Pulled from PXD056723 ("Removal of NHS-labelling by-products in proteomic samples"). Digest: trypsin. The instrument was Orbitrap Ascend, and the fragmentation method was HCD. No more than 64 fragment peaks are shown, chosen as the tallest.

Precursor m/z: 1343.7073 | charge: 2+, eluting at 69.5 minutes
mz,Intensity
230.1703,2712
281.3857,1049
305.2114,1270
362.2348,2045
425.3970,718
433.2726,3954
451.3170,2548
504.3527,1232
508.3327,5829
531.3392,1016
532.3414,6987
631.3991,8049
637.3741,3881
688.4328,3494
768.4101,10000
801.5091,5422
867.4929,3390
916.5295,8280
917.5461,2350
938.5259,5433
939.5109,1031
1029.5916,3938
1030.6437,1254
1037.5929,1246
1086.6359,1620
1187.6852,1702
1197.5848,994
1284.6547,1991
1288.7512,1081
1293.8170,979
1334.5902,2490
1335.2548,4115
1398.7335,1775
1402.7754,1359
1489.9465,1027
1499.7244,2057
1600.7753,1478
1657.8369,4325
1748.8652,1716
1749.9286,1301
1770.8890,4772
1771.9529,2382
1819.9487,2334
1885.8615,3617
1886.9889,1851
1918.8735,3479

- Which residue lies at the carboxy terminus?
  Lysine (K).

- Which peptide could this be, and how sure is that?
  [TMTpro]-GAVVGIDLGTTNSC[Carbamidomethyl]VAVMEGK[TMTpro] (confidence 99%)

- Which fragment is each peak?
  305.2114 tag ion, 362.2348 b1, 433.2726 b2, 451.3170 y1, 504.3527 a3, 508.3327 y2, 532.3414 b3, 631.3991 b4, 637.3741 y3, 688.4328 b5, 768.4101 y4, 801.5091 b6, 867.4929 y5, 916.5295 b7, 938.5259 y6, 1037.5929 y7, 1086.6359 b9, 1187.6852 b10, 1284.6547 y9, 1288.7512 b11, 1402.7754 b12, 1499.7244 y11, 1600.7753 y12, 1657.8369 y13, 1770.8890 y14, 1819.9487 b16

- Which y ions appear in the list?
  y1, y2, y3, y4, y5, y6, y7, y9, y11, y12, y13 and y14.